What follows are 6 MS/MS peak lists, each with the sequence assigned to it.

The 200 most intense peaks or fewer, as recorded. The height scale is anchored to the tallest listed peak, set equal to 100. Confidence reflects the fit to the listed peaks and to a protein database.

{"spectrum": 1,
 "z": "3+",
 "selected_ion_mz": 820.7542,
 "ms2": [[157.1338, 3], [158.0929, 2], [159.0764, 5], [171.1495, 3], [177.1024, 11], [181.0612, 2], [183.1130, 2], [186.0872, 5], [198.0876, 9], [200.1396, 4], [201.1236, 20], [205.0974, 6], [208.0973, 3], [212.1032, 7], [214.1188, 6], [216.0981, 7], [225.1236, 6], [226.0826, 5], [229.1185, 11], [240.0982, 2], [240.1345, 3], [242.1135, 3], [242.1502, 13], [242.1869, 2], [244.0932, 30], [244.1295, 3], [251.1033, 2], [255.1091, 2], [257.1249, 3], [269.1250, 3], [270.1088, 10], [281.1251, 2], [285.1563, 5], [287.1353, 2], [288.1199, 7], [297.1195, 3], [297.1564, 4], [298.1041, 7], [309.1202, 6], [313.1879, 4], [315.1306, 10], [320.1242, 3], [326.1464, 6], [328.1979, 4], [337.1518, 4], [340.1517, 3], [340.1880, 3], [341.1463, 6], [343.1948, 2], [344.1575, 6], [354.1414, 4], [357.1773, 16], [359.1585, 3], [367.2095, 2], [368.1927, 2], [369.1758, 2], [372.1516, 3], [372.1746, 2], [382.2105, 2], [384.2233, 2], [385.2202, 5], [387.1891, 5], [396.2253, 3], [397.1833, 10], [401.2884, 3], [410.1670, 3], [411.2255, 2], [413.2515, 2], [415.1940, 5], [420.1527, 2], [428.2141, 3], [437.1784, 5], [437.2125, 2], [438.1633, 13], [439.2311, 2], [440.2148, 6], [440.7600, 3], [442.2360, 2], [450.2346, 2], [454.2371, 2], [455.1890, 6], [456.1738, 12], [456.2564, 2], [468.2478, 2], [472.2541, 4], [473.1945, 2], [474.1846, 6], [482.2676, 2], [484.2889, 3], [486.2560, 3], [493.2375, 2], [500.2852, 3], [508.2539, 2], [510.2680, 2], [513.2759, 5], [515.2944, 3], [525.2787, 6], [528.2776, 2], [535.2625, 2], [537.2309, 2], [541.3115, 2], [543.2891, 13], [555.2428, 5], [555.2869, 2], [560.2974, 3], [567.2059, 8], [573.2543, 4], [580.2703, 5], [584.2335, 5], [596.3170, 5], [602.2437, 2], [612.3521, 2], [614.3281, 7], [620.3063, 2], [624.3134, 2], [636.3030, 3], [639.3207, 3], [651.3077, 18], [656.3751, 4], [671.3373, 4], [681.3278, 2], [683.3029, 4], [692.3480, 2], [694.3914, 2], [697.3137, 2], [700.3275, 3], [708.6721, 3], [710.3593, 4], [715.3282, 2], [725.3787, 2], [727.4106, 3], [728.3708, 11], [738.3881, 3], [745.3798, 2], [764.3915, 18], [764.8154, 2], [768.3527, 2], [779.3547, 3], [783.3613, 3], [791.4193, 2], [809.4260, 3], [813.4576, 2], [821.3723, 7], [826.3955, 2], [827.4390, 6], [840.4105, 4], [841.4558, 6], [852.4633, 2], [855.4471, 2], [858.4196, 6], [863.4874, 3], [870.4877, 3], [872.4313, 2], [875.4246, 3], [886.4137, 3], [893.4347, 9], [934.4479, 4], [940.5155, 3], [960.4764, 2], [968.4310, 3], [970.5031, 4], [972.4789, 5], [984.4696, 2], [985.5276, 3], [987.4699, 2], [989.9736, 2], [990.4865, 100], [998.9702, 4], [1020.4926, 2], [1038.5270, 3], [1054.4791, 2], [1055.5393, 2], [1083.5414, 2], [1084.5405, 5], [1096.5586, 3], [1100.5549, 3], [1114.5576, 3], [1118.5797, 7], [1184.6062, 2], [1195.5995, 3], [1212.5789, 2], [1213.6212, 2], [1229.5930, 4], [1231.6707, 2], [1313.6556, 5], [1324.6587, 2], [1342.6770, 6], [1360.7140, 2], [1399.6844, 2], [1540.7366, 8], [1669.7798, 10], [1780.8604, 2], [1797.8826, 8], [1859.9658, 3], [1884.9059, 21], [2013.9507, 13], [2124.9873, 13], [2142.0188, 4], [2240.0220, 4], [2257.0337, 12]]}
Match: DLEDKKEIEELKPEIASSGSSR 99%
Intensity explained: 25%; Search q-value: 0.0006; Observed mass: 2459.241 Da; Termini: one end was not made by the enzyme
Peaks accounted for: 493.2375 [y5]; 580.2703 [y6 +S]; 651.3077 [y7 +A]; 764.3915 [y8 +I]; 893.4347 [y9 +E]; 990.4865 [y10 +P]; 1118.5797 [y11 +K]; 1231.6707 [y12 +L]; 1360.7140 [y13 +E]; 745.3798 [y14^2 +E]; 1859.9658 [y17 +KEI]; 229.1185 [b2 +DL]; 858.4196 [b7]; 486.2560 [b8^2 +I]; 1100.5549 [b9 +E]; 1229.5930 [b10 +E]; 1342.6770 [b11 +L]; 158.0929 [y1-17]; 875.4246 [y9-18]; 972.4789 [y10-18]; 985.5276 [y18-18^2]; 340.1517 [b3-18]; 840.4105 [b7-18]; 1324.6587 [b11-18]; 201.1236 [a2]; 340.1880 [internal PEI]; 372.1746 [internal EIE]; 411.2255 [internal PEIA]

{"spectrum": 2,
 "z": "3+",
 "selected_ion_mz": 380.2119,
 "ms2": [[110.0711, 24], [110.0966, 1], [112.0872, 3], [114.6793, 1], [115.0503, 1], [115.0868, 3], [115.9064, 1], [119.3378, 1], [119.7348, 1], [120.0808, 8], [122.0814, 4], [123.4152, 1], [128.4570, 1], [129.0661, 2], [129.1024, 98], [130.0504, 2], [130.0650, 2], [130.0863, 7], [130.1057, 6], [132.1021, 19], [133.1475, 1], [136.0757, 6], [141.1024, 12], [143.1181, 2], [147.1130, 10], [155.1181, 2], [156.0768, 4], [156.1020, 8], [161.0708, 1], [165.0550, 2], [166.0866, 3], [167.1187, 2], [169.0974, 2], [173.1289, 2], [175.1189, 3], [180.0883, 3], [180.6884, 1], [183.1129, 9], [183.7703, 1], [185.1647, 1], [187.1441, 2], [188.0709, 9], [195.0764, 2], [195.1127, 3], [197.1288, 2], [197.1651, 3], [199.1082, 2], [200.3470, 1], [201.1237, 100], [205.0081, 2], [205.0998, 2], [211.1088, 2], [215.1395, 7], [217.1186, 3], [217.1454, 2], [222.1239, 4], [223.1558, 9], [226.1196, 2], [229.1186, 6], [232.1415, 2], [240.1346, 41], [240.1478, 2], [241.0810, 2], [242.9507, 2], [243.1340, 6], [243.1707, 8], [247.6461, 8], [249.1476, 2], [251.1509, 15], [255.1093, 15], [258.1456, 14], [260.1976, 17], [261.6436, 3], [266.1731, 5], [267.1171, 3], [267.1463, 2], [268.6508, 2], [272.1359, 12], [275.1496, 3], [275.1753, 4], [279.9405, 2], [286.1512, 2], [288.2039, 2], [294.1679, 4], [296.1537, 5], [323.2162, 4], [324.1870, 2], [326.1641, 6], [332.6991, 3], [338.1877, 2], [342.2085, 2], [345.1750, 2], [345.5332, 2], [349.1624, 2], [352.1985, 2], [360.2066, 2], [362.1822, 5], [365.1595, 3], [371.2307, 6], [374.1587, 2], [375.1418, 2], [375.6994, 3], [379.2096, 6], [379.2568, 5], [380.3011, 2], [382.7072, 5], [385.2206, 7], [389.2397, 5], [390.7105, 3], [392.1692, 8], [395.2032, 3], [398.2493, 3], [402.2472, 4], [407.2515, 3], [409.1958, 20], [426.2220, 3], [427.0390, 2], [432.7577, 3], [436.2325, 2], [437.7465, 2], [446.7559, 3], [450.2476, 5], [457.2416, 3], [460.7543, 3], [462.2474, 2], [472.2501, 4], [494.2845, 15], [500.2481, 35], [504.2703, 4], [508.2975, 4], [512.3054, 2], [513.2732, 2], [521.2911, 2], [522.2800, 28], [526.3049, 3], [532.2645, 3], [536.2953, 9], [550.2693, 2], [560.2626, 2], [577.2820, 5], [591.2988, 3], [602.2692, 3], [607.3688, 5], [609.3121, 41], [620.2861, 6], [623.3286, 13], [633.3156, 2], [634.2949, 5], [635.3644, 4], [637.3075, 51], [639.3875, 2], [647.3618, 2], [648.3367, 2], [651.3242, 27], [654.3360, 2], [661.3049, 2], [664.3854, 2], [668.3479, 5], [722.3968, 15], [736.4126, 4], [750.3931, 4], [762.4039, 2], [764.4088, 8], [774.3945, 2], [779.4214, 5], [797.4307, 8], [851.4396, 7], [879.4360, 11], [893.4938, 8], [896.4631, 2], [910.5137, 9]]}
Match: DLDRHIEKL 99%
Intensity explained: 41%; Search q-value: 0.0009; Observed mass: 1137.614 Da; Termini: one end was not made by the enzyme
Peaks accounted for: 132.1021 [y1 +L]; 260.1976 [y2 +K]; 389.2397 [y3 +E]; 639.3875 [y5 +HI]; 398.2493 [y6^2 +R]; 910.5137 [y7 +D]; 512.3054 [y8^2 +L]; 229.1186 [b2 +DL]; 500.2481 [b4 +DR]; 637.3075 [b5 +H]; 750.3931 [b6 +I]; 375.6994 [b6^2]; 879.4360 [b7 +E]; 504.2703 [b8^2 +K]; 243.1707 [y2-17]; 371.2307 [y3-18]; 893.4938 [y7-17]; 446.7559 [y7-18^2]; 211.1088 [b2-18]; 620.2861 [b5-17]; 201.1237 [a2]; 472.2501 [a4]; 609.3121 [a5]; 722.3968 [a6]; 851.4396 [a7]; 385.2206 [internal LDR]; 407.2515 [internal RHI]; 409.1958 [internal DRH]; 522.2800 [internal LDRH]; 536.2953 [internal RHIE]; 110.0711 [imm H]; 112.0872 [imm R-17]

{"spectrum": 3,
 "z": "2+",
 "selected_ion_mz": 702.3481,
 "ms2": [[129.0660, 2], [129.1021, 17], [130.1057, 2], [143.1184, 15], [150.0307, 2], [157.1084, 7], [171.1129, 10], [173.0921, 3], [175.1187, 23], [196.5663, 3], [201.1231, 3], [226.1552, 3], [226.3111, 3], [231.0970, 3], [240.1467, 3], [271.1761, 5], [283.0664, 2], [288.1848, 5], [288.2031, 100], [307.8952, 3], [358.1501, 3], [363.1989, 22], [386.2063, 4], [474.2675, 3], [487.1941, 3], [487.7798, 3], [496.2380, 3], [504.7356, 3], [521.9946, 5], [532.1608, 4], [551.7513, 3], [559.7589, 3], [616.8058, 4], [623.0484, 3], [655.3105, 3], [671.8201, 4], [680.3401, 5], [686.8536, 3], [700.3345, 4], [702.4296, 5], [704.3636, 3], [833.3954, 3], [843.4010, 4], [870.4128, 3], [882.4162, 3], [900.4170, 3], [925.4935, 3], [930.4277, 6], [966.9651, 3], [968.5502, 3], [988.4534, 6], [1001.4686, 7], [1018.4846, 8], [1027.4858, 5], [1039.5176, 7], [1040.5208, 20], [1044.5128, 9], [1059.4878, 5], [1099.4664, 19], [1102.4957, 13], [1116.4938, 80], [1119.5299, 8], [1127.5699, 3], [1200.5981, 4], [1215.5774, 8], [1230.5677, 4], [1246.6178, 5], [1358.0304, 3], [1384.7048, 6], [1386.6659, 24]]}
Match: RQTGQETEADLR 99%
Intensity explained: 52%; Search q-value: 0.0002; Observed mass: 1402.682 Da; Termini: one end was not made by the enzyme
Peaks accounted for: 175.1187 [y1 +R]; 288.2031 [y2 +L]; 474.2675 [y4 +AD]; 704.3636 [y6 +TE]; 833.3954 [y7 +E]; 1018.4846 [y9 +GQ]; 1119.5299 [y10 +T]; 700.3345 [b6]; 930.4277 [b8 +TE]; 1001.4686 [b9 +A]; 1116.4938 [b10 +D]; 157.1084 [y1-18]; 271.1761 [y2-17]; 386.2063 [y3-17]; 1102.4957 [y10-17]; 551.7513 [y10-17^2]; 1230.5677 [y11-17]; 1099.4664 [b10-17]; 231.0970 [internal ET]

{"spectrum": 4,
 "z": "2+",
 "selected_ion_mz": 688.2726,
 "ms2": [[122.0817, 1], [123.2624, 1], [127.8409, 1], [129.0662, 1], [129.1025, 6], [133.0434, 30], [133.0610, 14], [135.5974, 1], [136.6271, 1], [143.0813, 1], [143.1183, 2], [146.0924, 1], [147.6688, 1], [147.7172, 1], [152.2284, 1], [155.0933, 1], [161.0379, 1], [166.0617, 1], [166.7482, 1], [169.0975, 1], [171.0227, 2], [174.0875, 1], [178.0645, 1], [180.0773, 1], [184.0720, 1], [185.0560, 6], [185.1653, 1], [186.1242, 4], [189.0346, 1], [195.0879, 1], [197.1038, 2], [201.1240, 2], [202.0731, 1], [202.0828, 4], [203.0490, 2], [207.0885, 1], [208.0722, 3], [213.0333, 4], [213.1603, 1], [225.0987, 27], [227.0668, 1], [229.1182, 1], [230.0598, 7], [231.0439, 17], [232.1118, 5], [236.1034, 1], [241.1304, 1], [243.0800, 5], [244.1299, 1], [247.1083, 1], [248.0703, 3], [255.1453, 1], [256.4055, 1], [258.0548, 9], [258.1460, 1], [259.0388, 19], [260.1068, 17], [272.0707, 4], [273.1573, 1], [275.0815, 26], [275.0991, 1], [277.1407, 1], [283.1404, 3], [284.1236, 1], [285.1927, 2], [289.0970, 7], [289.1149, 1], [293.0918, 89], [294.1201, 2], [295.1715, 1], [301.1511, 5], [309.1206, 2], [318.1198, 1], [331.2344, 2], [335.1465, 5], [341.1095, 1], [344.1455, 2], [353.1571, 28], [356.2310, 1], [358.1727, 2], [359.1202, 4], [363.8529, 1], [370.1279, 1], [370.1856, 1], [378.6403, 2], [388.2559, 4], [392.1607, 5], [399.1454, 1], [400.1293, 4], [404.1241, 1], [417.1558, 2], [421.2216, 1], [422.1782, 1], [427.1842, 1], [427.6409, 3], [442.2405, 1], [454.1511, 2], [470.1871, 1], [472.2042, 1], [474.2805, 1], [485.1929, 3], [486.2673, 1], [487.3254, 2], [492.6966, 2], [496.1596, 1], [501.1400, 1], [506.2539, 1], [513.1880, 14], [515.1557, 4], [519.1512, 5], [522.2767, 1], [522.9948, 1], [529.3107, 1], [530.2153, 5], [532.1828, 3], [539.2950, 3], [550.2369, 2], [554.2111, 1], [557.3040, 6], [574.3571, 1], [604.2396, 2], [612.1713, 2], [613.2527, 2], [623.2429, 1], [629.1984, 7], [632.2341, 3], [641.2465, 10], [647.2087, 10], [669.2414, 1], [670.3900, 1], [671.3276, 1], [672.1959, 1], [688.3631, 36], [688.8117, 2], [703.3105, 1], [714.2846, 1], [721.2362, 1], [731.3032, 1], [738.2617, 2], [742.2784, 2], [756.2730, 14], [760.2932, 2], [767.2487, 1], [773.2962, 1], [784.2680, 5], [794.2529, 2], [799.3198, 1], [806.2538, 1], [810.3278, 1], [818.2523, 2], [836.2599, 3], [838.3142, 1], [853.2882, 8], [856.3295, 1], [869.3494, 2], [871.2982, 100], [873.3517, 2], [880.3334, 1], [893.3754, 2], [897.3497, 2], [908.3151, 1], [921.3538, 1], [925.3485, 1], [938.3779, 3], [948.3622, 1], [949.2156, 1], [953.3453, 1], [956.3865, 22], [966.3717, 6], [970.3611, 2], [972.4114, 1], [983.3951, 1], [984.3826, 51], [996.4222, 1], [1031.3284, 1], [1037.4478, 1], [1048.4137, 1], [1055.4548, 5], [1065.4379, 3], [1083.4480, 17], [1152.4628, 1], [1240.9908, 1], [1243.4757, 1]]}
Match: SHQC[+57.0215]QDDIVC[+57.0215]N 99%
Intensity explained: 63%; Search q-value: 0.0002; Observed mass: 1374.531 Da; Termini: one end was not made by the enzyme
Peaks accounted for: 133.0610 [y1 +N]; 293.0918 [y2 +C[+57.0215]]; 392.1607 [y3 +V]; 225.0987 [b2 +SH]; 353.1571 [b3 +Q]; 513.1880 [b4 +C[+57.0215]]; 641.2465 [b5 +Q]; 756.2730 [b6 +D]; 378.6403 [b6^2]; 871.2982 [b7 +D]; 984.3826 [b8 +I]; 492.6966 [b8^2]; 1083.4480 [b9 +V]; 1243.4757 [b10 +C[+57.0215]]; 275.0815 [y2-18]; 207.0885 [b2-18]; 335.1465 [b3-18]; 496.1596 [b4-17]; 738.2617 [b6-18]; 370.1279 [b6-17^2]; 853.2882 [b7-18]; 427.6409 [b7-17^2]; 966.3717 [b8-18]; 1065.4379 [b9-18]; 197.1038 [a2]; 485.1929 [a4]; 613.2527 [a5]; 956.3865 [a8]; 1055.4548 [a9]; 185.1653 [internal IV-28]; 201.1240 [internal DI-28]; 213.1603 [internal IV]; 229.1182 [internal DI]; 232.1118 [internal VC[+57.0215]-28]; 260.1068 [internal VC[+57.0215]]; 289.0970 [internal QC[+57.0215]]; 344.1455 [internal DDI]; 359.1202 [internal QDD]; 404.1241 [internal C[+57.0215]QD]; 417.1558 [internal QC[+57.0215]Q]; 472.2042 [internal QDDI]; 519.1512 [internal C[+57.0215]QDD]; 532.1828 [internal QC[+57.0215]QD]; 554.2111 [internal HQC[+57.0215]Q]; 133.0434 [imm C(cam)]

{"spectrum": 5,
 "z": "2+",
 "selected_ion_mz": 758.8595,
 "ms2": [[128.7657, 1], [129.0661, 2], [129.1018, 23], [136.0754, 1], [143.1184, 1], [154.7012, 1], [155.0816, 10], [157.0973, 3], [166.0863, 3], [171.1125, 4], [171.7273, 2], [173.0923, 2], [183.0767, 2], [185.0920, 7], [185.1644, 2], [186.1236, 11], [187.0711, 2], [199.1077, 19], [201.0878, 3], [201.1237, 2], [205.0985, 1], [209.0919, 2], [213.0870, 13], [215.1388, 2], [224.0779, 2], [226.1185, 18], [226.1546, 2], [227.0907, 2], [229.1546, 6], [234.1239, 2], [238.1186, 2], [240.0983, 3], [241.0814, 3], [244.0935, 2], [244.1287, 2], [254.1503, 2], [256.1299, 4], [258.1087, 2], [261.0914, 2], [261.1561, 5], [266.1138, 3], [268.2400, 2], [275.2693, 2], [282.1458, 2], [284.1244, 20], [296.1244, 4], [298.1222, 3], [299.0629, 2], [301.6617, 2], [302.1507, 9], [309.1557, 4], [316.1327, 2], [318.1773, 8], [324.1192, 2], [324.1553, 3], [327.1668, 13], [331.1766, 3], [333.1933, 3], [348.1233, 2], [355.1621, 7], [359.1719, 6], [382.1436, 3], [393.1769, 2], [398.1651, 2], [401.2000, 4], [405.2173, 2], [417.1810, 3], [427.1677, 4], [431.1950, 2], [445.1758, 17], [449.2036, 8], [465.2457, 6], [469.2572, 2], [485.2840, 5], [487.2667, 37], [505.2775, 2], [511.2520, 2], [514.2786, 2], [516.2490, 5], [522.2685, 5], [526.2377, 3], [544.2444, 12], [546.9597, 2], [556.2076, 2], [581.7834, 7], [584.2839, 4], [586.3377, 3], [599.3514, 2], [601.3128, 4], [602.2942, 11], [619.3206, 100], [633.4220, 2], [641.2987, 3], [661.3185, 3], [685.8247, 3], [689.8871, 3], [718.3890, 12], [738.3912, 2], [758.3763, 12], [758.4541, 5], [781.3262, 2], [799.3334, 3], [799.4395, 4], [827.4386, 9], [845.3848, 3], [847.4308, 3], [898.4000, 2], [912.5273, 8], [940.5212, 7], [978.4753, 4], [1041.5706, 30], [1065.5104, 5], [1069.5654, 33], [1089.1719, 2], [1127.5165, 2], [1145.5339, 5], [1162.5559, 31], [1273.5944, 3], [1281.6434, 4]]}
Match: AGPEPSMEVPGFGKN 99%
Intensity explained: 51%; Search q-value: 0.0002; Observed mass: 1515.704 Da; Termini: one end was not made by the enzyme
Peaks accounted for: 261.1561 [y2 +KN]; 318.1773 [y3 +G]; 465.2457 [y4 +F]; 522.2685 [y5 +G]; 619.3206 [y6 +P]; 718.3890 [y7 +V]; 847.4308 [y8 +E]; 978.4753 [y9 +M]; 1065.5104 [y10 +S]; 1162.5559 [y11 +P]; 581.7834 [y11^2]; 129.0661 [b2 +AG]; 226.1185 [b3 +P]; 355.1621 [b4 +E]; 799.3334 [b8]; 898.4000 [b9 +V]; 244.1287 [y2-17]; 602.2942 [y6-17]; 1145.5339 [y11-17]; 1273.5944 [y12-18]; 685.8247 [y13-18^2]; 781.3262 [b8-18]; 327.1668 [a4]; 254.1503 [internal VPG]; 266.1138 [internal GPE-18]; 284.1244 [internal GPE]; 298.1222 [internal PSM-18]; 302.1507 [internal PGF]; 316.1327 [internal PSM]; 324.1553 [internal PEP]; 333.1933 [internal FGK]; 348.1233 [internal SME]; 359.1719 [internal PGFG]; 445.1758 [internal EPSM]; 487.2667 [internal PGFGK]; 544.2444 [internal PSMEV]; 641.2987 [internal PSMEVP]

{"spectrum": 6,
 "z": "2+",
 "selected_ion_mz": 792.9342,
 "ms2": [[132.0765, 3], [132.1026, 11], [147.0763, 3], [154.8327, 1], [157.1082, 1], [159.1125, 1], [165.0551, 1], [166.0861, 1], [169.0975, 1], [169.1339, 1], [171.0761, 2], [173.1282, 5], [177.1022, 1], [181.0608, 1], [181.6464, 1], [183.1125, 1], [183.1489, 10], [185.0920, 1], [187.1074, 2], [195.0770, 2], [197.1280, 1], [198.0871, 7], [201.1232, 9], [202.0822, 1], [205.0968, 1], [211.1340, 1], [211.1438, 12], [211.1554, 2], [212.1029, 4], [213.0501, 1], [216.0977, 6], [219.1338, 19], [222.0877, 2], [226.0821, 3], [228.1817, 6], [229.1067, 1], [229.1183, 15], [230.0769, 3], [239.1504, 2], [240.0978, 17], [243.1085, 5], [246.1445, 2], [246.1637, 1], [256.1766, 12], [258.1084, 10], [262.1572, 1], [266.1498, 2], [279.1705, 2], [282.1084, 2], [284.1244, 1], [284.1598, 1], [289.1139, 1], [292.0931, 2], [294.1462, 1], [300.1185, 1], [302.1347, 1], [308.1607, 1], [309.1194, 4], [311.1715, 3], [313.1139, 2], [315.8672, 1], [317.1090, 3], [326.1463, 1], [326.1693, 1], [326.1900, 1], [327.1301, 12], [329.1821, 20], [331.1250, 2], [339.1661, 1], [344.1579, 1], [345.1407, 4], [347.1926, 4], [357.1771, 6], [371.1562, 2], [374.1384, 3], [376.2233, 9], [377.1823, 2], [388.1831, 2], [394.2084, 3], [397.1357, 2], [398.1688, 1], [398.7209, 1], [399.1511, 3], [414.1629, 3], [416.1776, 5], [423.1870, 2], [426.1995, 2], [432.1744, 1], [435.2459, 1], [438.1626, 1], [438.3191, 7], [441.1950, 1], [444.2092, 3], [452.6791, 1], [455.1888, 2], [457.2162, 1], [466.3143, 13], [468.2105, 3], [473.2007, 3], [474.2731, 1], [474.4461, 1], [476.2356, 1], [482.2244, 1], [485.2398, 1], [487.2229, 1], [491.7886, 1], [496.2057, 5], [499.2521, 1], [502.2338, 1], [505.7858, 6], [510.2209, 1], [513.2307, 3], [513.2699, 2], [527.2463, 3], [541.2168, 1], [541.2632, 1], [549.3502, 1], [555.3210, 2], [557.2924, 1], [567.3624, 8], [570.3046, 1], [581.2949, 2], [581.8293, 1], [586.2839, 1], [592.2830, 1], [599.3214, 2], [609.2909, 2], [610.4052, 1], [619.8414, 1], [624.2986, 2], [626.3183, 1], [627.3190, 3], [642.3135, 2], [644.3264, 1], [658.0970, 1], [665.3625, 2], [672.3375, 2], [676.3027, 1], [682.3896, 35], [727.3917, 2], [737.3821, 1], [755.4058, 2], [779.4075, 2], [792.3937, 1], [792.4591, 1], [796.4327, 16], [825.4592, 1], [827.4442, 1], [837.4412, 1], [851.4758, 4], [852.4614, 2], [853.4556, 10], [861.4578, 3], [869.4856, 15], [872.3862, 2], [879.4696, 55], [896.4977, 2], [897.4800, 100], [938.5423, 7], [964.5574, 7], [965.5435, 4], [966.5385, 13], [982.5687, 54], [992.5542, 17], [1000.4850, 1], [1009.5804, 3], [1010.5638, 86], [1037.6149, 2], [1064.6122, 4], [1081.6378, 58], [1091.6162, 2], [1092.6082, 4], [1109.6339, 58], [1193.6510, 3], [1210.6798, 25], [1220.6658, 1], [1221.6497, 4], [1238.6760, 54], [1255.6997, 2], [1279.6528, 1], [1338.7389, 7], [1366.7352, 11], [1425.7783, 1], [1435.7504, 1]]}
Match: RVPITDNTIVEQSL 99%
Intensity explained: 77%; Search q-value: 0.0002; Observed mass: 1583.854 Da; Termini: one end was not made by the enzyme
Peaks accounted for: 132.1026 [y1 +L]; 219.1338 [y2 +S]; 347.1926 [y3 +Q]; 476.2356 [y4 +E]; 256.1766 [b2 +RV]; 466.3143 [b4 +PI]; 567.3624 [b5 +T]; 682.3896 [b6 +D]; 796.4327 [b7 +N]; 398.7209 [b7^2]; 897.4800 [b8 +T]; 1010.5638 [b9 +I]; 505.7858 [b9^2]; 1109.6339 [b10 +V]; 555.3210 [b10^2]; 1238.6760 [b11 +E]; 619.8414 [b11^2]; 1366.7352 [b12 +Q]; 727.3917 [b13^2 +S]; 201.1232 [y2-18]; 329.1821 [y3-18]; 557.2924 [y5-18]; 239.1504 [b2-17]; 549.3502 [b5-18]; 665.3625 [b6-17]; 779.4075 [b7-17]; 879.4696 [b8-18]; 992.5542 [b9-18]; 1091.6162 [b10-18]; 1092.6082 [b10-17]; 1220.6658 [b11-18]; 1221.6497 [b11-17]; 1435.7504 [b13-18]; 228.1817 [a2]; 438.3191 [a4]; 869.4856 [a8]; 982.5687 [a9]; 1081.6378 [a10]; 1210.6798 [a11]; 1338.7389 [a12]; 169.1339 [internal VP-28]; 183.1489 [internal PI-28]; 197.1280 [internal VP]; 198.0871 [internal NT-18]; 202.0822 [internal DN-28]; 211.1438 [internal PI]; 216.0977 [internal NT]; 229.1183 [internal VE]; 230.0769 [internal DN]; 240.0978 [internal EQ-18]; 258.1084 [internal EQ]; 313.1139 [internal TDN-18]; 327.1301 [internal EQS-18]; 331.1250 [internal TDN]; 339.1661 [internal VEQ-18]; 345.1407 [internal EQS]; 357.1771 [internal VEQ]; 432.1744 [internal TDNT]; 444.2092 [internal ITDN]; 541.2632 [internal PITDN]; 642.3135 [internal PITDNT]

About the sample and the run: The sample was obtained from Caenorhabditis elegans. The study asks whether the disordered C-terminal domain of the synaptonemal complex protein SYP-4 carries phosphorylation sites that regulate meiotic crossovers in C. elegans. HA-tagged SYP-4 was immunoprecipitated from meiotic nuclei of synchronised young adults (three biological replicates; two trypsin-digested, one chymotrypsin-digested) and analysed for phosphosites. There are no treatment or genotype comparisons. Protein digestion was performed with chymotrypsin.